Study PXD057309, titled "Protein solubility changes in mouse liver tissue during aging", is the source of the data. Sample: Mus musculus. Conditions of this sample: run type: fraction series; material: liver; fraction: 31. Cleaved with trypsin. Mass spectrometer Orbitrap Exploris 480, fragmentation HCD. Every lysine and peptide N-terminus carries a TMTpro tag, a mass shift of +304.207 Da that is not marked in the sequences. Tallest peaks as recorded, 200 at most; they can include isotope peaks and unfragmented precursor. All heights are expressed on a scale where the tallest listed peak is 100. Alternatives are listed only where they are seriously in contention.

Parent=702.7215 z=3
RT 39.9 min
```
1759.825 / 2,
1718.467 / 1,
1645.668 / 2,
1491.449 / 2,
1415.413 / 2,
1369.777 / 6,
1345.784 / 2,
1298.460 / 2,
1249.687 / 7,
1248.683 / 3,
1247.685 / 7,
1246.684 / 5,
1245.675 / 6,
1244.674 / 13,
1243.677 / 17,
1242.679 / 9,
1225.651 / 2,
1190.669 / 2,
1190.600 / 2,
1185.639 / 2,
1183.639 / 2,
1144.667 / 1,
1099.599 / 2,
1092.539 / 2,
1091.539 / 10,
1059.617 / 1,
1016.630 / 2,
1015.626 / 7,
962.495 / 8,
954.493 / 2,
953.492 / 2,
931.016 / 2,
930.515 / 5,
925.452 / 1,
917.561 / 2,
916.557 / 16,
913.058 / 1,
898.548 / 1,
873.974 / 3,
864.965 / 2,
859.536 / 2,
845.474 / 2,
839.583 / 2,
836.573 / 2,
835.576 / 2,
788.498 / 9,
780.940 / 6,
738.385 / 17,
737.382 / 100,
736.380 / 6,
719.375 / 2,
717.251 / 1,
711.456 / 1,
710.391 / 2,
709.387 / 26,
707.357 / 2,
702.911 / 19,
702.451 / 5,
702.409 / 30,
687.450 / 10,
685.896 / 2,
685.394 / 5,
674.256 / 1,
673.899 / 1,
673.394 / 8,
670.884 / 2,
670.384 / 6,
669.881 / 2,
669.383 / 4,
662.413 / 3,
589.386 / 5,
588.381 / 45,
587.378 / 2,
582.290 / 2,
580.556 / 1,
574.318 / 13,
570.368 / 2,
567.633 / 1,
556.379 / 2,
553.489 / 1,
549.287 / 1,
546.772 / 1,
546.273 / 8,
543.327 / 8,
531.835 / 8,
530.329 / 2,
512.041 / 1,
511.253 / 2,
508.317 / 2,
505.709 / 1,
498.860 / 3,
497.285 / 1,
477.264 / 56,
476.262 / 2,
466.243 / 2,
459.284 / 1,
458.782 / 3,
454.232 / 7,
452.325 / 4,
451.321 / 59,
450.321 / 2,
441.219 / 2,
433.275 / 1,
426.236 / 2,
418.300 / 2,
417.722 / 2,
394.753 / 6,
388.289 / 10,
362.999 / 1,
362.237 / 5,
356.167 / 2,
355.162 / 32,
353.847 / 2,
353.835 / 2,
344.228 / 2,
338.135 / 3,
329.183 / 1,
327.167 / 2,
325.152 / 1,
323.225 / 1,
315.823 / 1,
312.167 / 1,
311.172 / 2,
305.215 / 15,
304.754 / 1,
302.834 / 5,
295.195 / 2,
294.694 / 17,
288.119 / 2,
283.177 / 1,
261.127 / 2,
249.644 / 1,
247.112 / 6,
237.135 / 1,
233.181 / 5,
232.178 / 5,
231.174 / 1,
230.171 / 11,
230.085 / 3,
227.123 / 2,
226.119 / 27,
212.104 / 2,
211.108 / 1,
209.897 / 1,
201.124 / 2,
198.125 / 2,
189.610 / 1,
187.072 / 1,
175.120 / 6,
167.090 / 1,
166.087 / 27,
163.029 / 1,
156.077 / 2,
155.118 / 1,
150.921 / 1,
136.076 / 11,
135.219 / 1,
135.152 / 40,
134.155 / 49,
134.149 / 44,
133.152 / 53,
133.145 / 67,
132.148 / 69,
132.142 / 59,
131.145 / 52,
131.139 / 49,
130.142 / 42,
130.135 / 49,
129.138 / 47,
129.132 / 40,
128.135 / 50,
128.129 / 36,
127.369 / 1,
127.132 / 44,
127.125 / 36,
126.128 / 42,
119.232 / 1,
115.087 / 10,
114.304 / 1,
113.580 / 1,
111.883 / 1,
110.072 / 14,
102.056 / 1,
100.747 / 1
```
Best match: GDPYPQEVGATVHK
Assignment confidence: almost certain, 99%
Alternatives: none found
Theoretical neutral mass: 2105.1402 Da
Precursor error: +1.1 ppm
Matched intensity: 78%
Bond coverage: 12 of 13
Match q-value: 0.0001
Protein match: Ferrochelatase, mitochondrial (Fech, P22315)
Position in protein: 272-285
Protein's organism: Mus musculus
Neutral mass: 2105.143 Da
Residues the ladder does not order: P5-Q6
Ions assigned: 451.321 is y1+; 588.381 is y2+; 294.694 is y2++; 687.450 is y3+; 344.228 is y3++; 788.498 is y4+; 394.753 is y4++; 859.536 is y5+; 916.557 is y6+; 458.782 is y6++; 1015.626 is y7+; 508.317 is y7++; 1144.667 is y8+; 1369.777 is y10+; 685.394 is y10++; 362.237 is b1+; 477.264 is b2+; 574.318 is b3+; 737.382 is b4+; 962.495 is b6+; 1091.539 is b7+; 1190.600 is b8+; 570.368 is y2-H2O+; 898.548 is y6-H2O+; 719.375 is b4-H2O+; 709.387 is a4+; 198.125 is PQ-CO internal; 201.124 is TV internal; 226.119 is PQ internal; 237.135 is VH internal; 329.183 is VGAT internal; 355.162 is PQE internal; 454.232 is PQEV internal; 511.253 is PQEVG internal; 582.290 is PQEVGA internal; 102.056 is immonium E; 110.072 is immonium H; 136.076 is immonium Y; 305.215 is intact tag; 126.128 is reporter ion; 127.125 is reporter ion; 127.132 is reporter ion; 128.129 is reporter ion; 128.135 is reporter ion; 129.132 is reporter ion; 129.138 is reporter ion; 130.135 is reporter ion; 130.142 is reporter ion; 131.139 is reporter ion; 131.145 is reporter ion; 132.142 is reporter ion; 132.148 is reporter ion; 133.145 is reporter ion; 133.152 is reporter ion; 134.149 is reporter ion; 134.155 is reporter ion; 135.152 is reporter ion; 227.123 is PQ internal 13C; 295.195 is y2++ 13C; 356.167 is PQE internal 13C; 452.325 is y1+ 13C; 459.284 is y6++ 13C; 589.386 is y2+ 13C; 685.896 is y10++ 13C; 710.391 is a4+ 13C; 738.385 is b4+ 13C; 917.561 is y6+ 13C; 1016.630 is y7+ 13C; 1092.539 is b7+ 13C